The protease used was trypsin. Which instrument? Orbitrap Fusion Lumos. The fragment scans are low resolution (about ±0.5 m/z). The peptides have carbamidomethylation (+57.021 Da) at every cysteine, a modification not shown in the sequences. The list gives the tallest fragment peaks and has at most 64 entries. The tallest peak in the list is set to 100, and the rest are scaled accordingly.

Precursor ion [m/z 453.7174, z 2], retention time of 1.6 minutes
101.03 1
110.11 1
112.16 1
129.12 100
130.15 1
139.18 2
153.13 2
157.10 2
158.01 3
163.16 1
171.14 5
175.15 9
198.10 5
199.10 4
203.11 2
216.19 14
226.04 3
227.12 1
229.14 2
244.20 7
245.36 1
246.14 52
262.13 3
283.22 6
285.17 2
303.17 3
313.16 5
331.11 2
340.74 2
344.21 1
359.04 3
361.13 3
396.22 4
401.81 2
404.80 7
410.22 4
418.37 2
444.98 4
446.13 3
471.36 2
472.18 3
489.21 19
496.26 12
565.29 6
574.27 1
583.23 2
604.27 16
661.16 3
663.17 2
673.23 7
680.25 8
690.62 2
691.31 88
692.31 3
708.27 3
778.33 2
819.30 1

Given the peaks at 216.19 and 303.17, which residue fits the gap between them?
The difference is 86.98, which corresponds to serine (S), residue mass 87.03.

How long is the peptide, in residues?
It contains 8 residues.

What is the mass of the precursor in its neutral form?
Taking the proton mass 1.00728 off the m/z and then multiplying by 2 gives 905.420 Da.

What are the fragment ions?
y6 at 691.31, y2 at 246.14, y4 at 489.21, y5 at 604.27, b2 at 216.19, y1 at 175.15, y6-18 at 673.23, b2-18 at 198.10, y7^2+ at 410.22, b3 at 303.17, y1-17 at 158.01, y3 at 361.13, y4-17 at 472.18, b6 at 661.16, y6 isotope at 692.31, y2-17 at 229.14, b3-18 at 285.17

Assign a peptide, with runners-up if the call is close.
SKSDQDAR [90%]

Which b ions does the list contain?
b2, b3 and b6.

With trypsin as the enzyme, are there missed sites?
Uncut after K2; total 1.

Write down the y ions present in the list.
y1, y2, y3, y4, y5, y6 and y7.

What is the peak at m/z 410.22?
Ion y7^2+ is the peak at m/z 410.22: the last 7 residues (KSDQDAR), charge 2+.